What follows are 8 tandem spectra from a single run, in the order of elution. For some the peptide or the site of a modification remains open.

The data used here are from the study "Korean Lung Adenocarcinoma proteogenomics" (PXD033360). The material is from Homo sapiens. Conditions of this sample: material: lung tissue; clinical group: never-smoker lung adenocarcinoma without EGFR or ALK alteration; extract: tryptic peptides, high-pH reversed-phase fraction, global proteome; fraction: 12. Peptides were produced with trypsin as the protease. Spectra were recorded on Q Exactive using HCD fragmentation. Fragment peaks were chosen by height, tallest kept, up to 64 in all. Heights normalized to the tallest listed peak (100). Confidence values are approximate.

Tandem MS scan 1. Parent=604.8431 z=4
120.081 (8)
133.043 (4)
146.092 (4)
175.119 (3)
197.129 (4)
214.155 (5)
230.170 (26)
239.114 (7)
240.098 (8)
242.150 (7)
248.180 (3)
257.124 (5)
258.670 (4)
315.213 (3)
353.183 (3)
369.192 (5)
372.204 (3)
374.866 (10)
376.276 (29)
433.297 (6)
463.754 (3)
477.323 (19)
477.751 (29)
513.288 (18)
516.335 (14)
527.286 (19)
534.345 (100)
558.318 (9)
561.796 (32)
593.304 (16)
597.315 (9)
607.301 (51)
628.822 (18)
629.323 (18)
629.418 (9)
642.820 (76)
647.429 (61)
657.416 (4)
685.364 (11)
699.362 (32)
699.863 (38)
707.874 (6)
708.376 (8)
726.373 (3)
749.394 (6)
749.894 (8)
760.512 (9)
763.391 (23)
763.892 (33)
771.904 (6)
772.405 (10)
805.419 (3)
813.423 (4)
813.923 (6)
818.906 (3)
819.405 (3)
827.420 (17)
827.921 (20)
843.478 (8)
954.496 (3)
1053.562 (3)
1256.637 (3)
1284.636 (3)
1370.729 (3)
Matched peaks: y1 +K(tmt) = 376.28, y2 +T = 477.32, y3 +G = 534.35, y4 +L = 647.43, y5 +I = 760.51, b3 +(tmt)-GRD = 558.32, b5++ +QG = 372.20, b7 +PN = 954.50, b7++ = 477.75, b8 +V = 1053.56, b8++ = 527.29, b9++ +C(cam) = 607.30, b10 +A = 1284.64, b10++ = 642.82, b11++ +L = 699.36, b12++ +Q = 763.39, b13++ +Q = 827.42, y3-H2O = 516.34, y3-H2O++ = 258.67, y4-H2O = 629.42, y4-H2O++ = 315.21, b5-NH3 = 726.37, b13-NH3++ = 818.91, a10 = 1256.64, internal-LQ-CO = 214.16, internal-LQ = 242.15, internal-QQ = 257.12, imm(C(cam)) = 133.04, cleaved tag = 230.17, b11++ M+1 = 699.86, b12++ M+1 = 763.89, b13-NH3++ M+1 = 819.41, b13++ M+1 = 827.92
Call: (tmt)-GRDQGPNVC(cam)ALQQILGTK(tmt) picked at isotope +3 (99%)
Formula: C97[13C]8H179N29[15N]2O31S | Share of listed intensity explained: 72% | Bonds covered: 13 of 17

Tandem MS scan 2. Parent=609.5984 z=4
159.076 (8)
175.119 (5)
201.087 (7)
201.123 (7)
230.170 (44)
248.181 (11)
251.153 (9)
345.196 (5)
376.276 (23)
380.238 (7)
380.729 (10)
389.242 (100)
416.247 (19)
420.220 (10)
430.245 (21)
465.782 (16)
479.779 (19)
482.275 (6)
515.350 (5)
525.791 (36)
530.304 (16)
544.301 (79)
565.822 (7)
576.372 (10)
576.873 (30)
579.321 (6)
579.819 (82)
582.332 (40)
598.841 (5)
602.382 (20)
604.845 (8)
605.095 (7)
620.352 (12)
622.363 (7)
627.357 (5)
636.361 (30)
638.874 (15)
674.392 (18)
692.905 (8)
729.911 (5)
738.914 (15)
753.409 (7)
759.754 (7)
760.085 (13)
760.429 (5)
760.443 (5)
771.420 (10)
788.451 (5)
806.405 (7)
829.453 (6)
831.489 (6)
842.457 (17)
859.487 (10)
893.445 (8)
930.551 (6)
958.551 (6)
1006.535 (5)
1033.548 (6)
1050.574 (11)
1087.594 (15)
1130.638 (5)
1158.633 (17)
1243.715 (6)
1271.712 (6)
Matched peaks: y1 +K(tmt) = 376.28, y5++ = 389.24, y7++ +AD = 482.28, y8 +S = 1050.57, y8++ = 525.79, y9++ +L = 582.33, y10++ +L = 638.87, y11++ +A = 674.39, y12++ +E = 738.91, b1 +(tmt)-D = 345.20, b2++ +R = 251.15, b5 +VTS = 788.45, b6 +A = 859.49, b6++ = 430.25, b7 +V = 958.55, b7++ = 479.78, b8 +E = 1087.59, b8++ = 544.30, b9 +A = 1158.63, b9++ = 579.82, b10 +L = 1271.71, b10++ = 636.36, b11++ +L = 692.91, b14++ +SAD = 829.45, y2-NH3 = 515.35, y3-NH3 = 602.38, y5-H2O++ = 380.24, y5-NH3++ = 380.73, y8-NH3 = 1033.55, y12-H2O++ = 729.91, b5-NH3 = 771.42, b6-NH3 = 842.46, b10-H2O++ = 627.36, a6 = 831.49, a7 = 930.55, a9 = 1130.64, a10 = 1243.72, precursor-H2O++++ = 604.85, precursor-NH3++++ = 605.10, internal-SA = 159.08, internal-EA = 201.09, internal-VT = 201.12, cleaved tag = 230.17
Call: (tmt)-DRVTSAVEALLSADSASRK(tmt) picked at isotope +1 (99%)
Formula: C97[13C]8H182N28[15N]2O35 | Share of listed intensity explained: 78% | Bonds covered: 12 of 18

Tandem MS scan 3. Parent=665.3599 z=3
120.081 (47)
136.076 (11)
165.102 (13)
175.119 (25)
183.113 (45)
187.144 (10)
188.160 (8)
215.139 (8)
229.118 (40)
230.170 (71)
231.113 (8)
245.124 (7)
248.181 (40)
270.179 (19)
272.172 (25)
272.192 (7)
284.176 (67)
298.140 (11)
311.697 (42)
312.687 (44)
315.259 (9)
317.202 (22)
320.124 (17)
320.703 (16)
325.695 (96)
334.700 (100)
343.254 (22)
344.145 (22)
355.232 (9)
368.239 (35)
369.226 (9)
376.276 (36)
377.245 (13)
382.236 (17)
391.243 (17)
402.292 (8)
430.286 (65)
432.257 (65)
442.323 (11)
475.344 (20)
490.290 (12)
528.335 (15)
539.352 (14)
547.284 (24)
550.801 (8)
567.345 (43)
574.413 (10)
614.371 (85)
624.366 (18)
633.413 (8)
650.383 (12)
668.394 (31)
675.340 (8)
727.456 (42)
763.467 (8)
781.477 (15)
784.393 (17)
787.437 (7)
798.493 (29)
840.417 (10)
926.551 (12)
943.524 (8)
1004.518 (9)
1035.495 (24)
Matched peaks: y1 +R = 175.12, y4 +GLS = 432.26, y5 +N(deam) = 547.28, y6 +Q = 675.34, b1 +(tmt)-I = 343.25, b2 +V = 442.32, b4 +GD = 614.37, b5 +L = 727.46, b6 +A = 798.49, b7 +Q = 926.55, y2-NH3 = 245.12, y9-CH4SO = 1004.52, a1 = 315.26, imm(F) = 120.08, cleaved tag = 230.17
Call: (tmt)-IVGDLAQFM(ox)VQN(deam)GLSR (99%)
Formula: C84[13C]4H145N22[15N]O27S | Mass error: +3.7 ppm | Share of listed intensity explained: 29% | Bonds covered: 10 of 15

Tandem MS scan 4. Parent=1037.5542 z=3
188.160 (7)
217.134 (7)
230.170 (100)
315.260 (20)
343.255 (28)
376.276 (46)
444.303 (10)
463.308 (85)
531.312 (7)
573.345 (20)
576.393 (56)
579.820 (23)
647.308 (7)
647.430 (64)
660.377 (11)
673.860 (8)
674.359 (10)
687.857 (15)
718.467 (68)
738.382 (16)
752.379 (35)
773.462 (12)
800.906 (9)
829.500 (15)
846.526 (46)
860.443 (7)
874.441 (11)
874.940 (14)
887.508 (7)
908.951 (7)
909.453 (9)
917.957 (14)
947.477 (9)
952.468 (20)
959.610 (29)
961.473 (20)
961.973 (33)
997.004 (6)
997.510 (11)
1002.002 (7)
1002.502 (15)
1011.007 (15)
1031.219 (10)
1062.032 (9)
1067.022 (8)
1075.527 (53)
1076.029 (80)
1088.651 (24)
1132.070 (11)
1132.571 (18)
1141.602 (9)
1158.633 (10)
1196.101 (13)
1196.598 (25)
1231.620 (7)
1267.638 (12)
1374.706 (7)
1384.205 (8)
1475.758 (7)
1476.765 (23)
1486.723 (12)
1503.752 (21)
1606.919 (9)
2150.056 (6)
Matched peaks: y1 +K(tmt) = 376.28, y2 +S = 463.31, y3 +L = 576.39, y4 +A = 647.43, y5 +A = 718.47, y6 +Q = 846.53, y7 +I = 959.61, y8 +E = 1088.65, b1 +(tmt)-L = 343.26, b2 +T = 444.30, b3 +E = 573.35, b4 +S = 660.38, b5 +I = 773.46, b6 +N = 887.51, b8 +RD = 1158.63, b8++ = 579.82, b10 +SE = 1374.71, b10++ = 687.86, b11 +E = 1503.75, b11++ = 752.38, b12++ +P = 800.91, b13++ +F = 874.44, b14++ +S = 917.96, b15++ +S = 961.47, b16++ +V = 1011.01, b17 +E = 2150.06, b17++ = 1075.53, b18++ +I = 1132.07, b19++ +Q = 1196.10, b20++ +A = 1231.62, y6-NH3 = 829.50, b8-NH3 = 1141.60, b11-NH3 = 1486.72, b14-H2O++ = 908.95, b15-H2O++ = 952.47, b16-H2O++ = 1002.00, b16-NH3++ = 1002.50, b17-NH3++ = 1067.02, a1 = 315.26, a11 = 1475.76, precursor-NH3+++ = 1031.22, internal-PFSSVE = 647.31, cleaved tag = 230.17, b13++ M+1 = 874.94, b14-H2O++ M+1 = 909.45, b15++ M+1 = 961.97, b17++ M+1 = 1076.03, b18++ M+1 = 1132.57, b19++ M+1 = 1196.60, a11 M+1 = 1476.77
Call: (tmt)-LTESINRDSEEPFSSVEIQAALSK(tmt) picked at isotope +2 (99%)
Formula: C129[13C]8H224N32[15N]2O47 | Share of listed intensity explained: 91% | Bonds covered: 21 of 23

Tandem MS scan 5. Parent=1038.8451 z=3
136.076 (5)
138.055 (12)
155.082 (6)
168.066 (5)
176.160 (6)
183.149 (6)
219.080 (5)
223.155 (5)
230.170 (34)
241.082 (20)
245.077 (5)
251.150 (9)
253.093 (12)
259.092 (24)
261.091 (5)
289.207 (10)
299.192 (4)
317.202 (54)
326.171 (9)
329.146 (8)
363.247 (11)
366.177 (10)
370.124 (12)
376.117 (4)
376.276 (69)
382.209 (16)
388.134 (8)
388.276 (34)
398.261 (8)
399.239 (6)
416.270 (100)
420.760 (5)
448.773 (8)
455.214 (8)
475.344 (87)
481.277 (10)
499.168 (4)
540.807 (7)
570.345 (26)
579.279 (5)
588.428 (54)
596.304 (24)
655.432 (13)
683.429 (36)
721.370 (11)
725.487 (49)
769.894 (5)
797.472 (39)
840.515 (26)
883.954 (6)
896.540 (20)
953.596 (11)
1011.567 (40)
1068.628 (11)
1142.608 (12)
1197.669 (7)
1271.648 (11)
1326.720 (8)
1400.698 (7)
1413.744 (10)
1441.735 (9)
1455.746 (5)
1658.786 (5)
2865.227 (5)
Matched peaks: y1 +K(tmt) = 376.28, y2 +V = 475.34, y3 +L = 588.43, y4 +H = 725.49, y4++ = 363.25, y5 +D = 840.52, y5++ = 420.76, y6 +I = 953.60, y7 +D = 1068.63, y8 +E = 1197.67, y9 +E = 1326.72, y10 +E = 1455.75, b1 +(tmt)-S = 317.20, b2 +V = 416.27, b4 +PG = 570.35, b5 +L = 683.43, b6 +N = 797.47, b7 +V = 896.54, b8 +D = 1011.57, b9 +M = 1142.61, b10 +E = 1271.65, b11 +E = 1400.70, b13 +EE = 1658.79, b2-H2O = 398.26, a1 = 289.21, a2 = 388.28, a5 = 655.43, internal-PG = 155.08, internal-HL-CO = 223.16, internal-EE-H2O = 241.08, internal-ED = 245.08, internal-HL = 251.15, internal-DH = 253.09, internal-EE = 259.09, internal-ME = 261.09, internal-NVD = 329.15, internal-IDH = 366.18, internal-EEE-H2O = 370.12, internal-DME = 376.12, internal-PGLN = 382.21, internal-EEE = 388.13, internal-PGLNV = 481.28, internal-PGLNVD = 596.30, cleaved tag = 230.17
Call: (tmt)-SVPGLNVDMEEEEEEEDIDHLVK(tmt) picked at isotope +1 (99%)
Formula: C127[13C]8H215N29[15N]2O50S | Share of listed intensity explained: 87% | Bonds covered: 20 of 22

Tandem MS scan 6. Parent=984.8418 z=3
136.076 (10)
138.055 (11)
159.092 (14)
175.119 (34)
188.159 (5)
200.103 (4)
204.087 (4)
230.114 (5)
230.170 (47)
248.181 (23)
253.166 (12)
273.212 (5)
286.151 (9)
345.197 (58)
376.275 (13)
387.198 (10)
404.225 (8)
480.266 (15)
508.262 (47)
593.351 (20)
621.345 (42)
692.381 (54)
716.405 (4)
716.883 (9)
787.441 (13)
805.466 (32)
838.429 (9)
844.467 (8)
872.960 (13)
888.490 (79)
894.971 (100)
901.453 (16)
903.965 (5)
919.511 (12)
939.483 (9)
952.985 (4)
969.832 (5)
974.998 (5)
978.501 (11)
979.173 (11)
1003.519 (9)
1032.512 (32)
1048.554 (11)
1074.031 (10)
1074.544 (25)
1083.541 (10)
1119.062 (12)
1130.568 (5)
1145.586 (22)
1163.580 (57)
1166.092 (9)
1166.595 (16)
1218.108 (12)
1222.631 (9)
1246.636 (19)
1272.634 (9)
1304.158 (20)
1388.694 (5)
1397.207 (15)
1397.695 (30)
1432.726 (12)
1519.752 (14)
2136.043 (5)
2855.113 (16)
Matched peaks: y1 +R = 175.12, y3 +TQ = 404.23, y6 +AQI = 716.41, y7 +A = 787.44, y8 +T = 888.49, y9 +D = 1003.52, y10 +A = 1074.54, y11 +A = 1145.59, y12 +T = 1246.64, y13 +W = 1432.73, y14 +S = 1519.75, y15++ +R = 838.43, y16++ +L = 894.97, y19++ +NED = 1074.03, y20++ +L = 1130.57, y21++ +A = 1166.09, y22++ +I = 1222.63, y23++ +Y = 1304.16, b1 +(tmt)-D = 345.20, b2 +Y = 508.26, b3 +I = 621.35, b4 +A = 692.38, b5 +L = 805.47, b6 +N = 919.51, b7 +E = 1048.55, b8 +D = 1163.58, b10++ +LR = 716.88, b13++ +SWT = 903.97, b14++ +A = 939.48, b15++ +A = 975.00, b16++ +D = 1032.51, b20++ = 1218.11, y2-NH3 = 286.15, y3-NH3 = 387.20, a2 = 480.27, a3 = 593.35, precursor-H2O+++ = 978.50, internal-AQ = 200.10, internal-TQ = 230.11, imm(Y) = 136.08, imm(W) = 159.09, cleaved tag = 230.17, y21++ M+1 = 1166.60
Call: (tmt)-DYIALNEDLRSWTAADTAAQITQR picked at isotope +1 (99%)
Formula: C125[13C]4H204N35[15N]O43 | Share of listed intensity explained: 80% | Bonds covered: 21 of 23

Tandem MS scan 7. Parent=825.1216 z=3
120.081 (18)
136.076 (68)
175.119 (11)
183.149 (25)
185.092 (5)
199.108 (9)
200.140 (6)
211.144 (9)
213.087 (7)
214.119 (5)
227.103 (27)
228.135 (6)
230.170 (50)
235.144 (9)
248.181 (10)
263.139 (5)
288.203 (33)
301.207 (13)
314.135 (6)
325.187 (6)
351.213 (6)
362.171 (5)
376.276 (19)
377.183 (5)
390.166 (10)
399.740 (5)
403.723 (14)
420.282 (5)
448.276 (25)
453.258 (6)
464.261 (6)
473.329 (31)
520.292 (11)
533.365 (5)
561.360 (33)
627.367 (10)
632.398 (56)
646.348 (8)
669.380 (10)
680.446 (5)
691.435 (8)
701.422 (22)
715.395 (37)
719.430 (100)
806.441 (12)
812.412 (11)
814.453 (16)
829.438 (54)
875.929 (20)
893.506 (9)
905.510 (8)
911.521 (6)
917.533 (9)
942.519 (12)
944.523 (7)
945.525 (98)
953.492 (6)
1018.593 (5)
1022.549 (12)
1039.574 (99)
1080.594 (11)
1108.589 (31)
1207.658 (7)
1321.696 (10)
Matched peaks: y5 = 715.40, y6 +N = 829.44, y7 +I = 942.52, y8 +P = 1039.57, y8++ = 520.29, b1 +(tmt)-A = 301.21, b2 +F = 448.28, b3 +L = 561.36, b4 +A = 632.40, b5 +S = 719.43, b7 +PE = 945.53, b8 +Y = 1108.59, b9 +V = 1207.66, b10 +N = 1321.70, y6-NH3 = 812.41, y8-NH3 = 1022.55, b5-H2O = 701.42, a2 = 420.28, a3 = 533.37, a5 = 691.44, a7 = 917.53, a8 = 1080.59, internal-LP-CO = 183.15, internal-SP = 185.09, internal-PE-CO = 199.11, internal-NL-CO = 200.14, internal-LP = 211.14, internal-VN = 214.12, internal-PE = 227.10, internal-NL = 228.14, internal-YV-CO = 235.14, internal-YV = 263.14, internal-SPE = 314.14, internal-NLP = 325.19, internal-YVN = 377.18, internal-PEY = 390.17, imm(F) = 120.08, imm(Y) = 136.08, cleaved tag = 230.17
Call: (tmt)-AFLASPEYVNLPINGNGK(tmt)Q(-nh3) (65%) / (tmt)-AFLASPEYVNLPINGN(-nh3)GK(tmt)Q (5%)
The site of the modification is ambiguous.

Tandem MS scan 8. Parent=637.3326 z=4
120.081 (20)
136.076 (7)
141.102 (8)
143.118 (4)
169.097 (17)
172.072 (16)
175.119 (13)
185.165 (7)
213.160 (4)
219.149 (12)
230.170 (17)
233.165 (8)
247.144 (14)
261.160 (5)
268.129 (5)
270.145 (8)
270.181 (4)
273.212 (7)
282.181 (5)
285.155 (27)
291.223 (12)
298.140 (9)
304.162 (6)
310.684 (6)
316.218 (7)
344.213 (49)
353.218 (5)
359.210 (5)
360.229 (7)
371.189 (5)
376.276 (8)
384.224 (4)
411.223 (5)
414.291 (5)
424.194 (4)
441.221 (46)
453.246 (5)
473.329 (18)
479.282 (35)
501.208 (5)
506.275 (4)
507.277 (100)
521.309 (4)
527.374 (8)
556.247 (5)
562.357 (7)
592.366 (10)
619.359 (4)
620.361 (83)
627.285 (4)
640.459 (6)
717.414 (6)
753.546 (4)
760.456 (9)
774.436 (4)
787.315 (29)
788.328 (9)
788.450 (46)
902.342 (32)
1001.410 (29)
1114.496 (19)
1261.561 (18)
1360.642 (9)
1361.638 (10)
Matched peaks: y1 +R = 175.12, y2 +E = 304.16, y3 +H = 441.22, y4 +D = 556.25, y5 +A = 627.29, y6 +C(cam) = 787.32, y7 +D = 902.34, y8 +V = 1001.41, y8++ = 501.21, y9 +L = 1114.50, y10 +F = 1261.56, y11 +V = 1360.64, b1 +(tmt)-N = 344.21, b2 +Y = 507.28, b3 +L = 620.36, b4 +P = 717.41, b5 +A = 788.45, y3-NH3 = 424.19, a1 = 316.22, a2 = 479.28, a3 = 592.37, a5 = 760.46, internal-PA-CO = 141.10, internal-PA = 169.10, internal-NG = 172.07, internal-IV-CO = 185.17, internal-IV = 213.16, internal-VF-CO = 219.15, internal-FL-CO = 233.17, internal-VF = 247.14, internal-FL = 261.16, internal-GIV = 270.18, internal-LPA = 282.18, internal-ING = 285.16, internal-IVF = 360.23, internal-NGIV = 384.22, internal-PAING = 453.25, imm(F) = 120.08, imm(Y) = 136.08, cleaved tag = 230.17, y11 M+1 = 1361.64
Call: (tmt)-NYLPAINGIVFLVDC(cam)ADHER picked at isotope +1 (95%)
Formula: C111[13C]4H178N29[15N]O33S | Share of listed intensity explained: 83% | Bonds covered: 16 of 19